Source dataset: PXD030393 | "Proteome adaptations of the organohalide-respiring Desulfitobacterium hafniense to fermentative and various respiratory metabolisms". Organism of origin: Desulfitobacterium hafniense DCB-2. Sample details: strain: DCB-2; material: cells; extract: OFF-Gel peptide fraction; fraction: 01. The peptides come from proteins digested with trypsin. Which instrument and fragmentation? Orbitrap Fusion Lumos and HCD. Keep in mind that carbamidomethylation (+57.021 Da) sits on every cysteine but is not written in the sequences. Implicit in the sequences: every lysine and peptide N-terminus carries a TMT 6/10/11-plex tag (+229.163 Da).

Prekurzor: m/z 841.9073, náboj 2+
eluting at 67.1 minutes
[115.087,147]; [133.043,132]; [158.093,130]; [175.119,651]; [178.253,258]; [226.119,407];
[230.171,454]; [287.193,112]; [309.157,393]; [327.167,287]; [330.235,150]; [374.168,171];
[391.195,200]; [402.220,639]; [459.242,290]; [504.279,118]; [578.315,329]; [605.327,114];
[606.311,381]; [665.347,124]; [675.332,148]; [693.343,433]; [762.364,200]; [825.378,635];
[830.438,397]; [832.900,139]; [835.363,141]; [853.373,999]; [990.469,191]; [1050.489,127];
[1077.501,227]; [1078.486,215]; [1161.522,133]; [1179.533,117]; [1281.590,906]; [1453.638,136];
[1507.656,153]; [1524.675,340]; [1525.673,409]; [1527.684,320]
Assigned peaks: y1+ +R 175.12, y3+ +SE 391.20, y4+ +I 504.28, y5+ +T 605.33, y7+ +PQ 830.44, y8+ +C 990.47, y9+ +S 1077.50, y11+ +GF 1281.59, b1+ +G 287.19, b2+ +D 402.22, b3+ +G 459.24, b4+ +F 606.31, b5+ +S 693.34, b6+ +C 853.37, b8+ +PQ 1078.49, b9+ +T 1179.53, y1-NH3+ 158.09, y3-NH3+ 374.17, b5-H2O+ 675.33, b6-H2O+ 835.36, b9-H2O+ 1161.52, a4+ 578.32, a5+ 665.35, a6+ 825.38, a8+ 1050.49, precursor-H2O++ 832.90, int PQ 226.12, int PQT-H2O 309.16, int PQT 327.17, imm C(cam) 133.04, tag ion 230.17
Candidate peptides:
- GDGFSCPQTISER | 99%
Monoisotopic mass: 1681.7933 Da | Mass error: +4.0 ppm | Intensity explained: 82% | Bonds covered: 10 of 12 | Source protein: Alkyl hydroperoxide reductase F subunit (Dhaf_0477, B8FTZ5) | Protein's organism: Desulfitobacterium hafniense | Observed mass: 1681.800 Da